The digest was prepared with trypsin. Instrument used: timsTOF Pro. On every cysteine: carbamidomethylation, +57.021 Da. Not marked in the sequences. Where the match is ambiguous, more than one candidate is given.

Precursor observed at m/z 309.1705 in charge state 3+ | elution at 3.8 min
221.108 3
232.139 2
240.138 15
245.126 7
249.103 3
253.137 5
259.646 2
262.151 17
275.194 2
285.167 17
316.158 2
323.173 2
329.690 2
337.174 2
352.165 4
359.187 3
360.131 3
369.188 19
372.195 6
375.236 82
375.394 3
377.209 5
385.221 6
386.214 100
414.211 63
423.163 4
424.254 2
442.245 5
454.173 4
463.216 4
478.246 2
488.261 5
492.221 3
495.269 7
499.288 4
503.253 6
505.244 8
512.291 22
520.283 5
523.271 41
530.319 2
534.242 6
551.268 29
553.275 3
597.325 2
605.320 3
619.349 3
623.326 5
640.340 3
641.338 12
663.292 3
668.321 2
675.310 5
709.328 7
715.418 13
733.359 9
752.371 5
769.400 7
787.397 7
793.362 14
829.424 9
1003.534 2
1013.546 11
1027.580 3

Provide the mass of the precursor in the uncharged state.
924.490 Da, obtained as 3 × (m/z − 1.00728).

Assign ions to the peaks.
  245.13 y2-NH3
  262.15 y2
  285.17 b2
  375.24 y3
  386.21 a3
  414.21 b3
  495.27 y4-NH3
  512.29 y4
  523.27 a4
  534.24 b4-NH3
  551.27 b4
  623.33 y5-H2O
  641.34 y5
  752.37 y6-NH3
  769.40 y6

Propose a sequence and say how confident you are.
RQEHLSR, 99%

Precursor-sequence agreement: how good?
The calculated m/z is 309.1703, so the error is +0.8 ppm.

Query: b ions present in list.
b2, b3 and b4.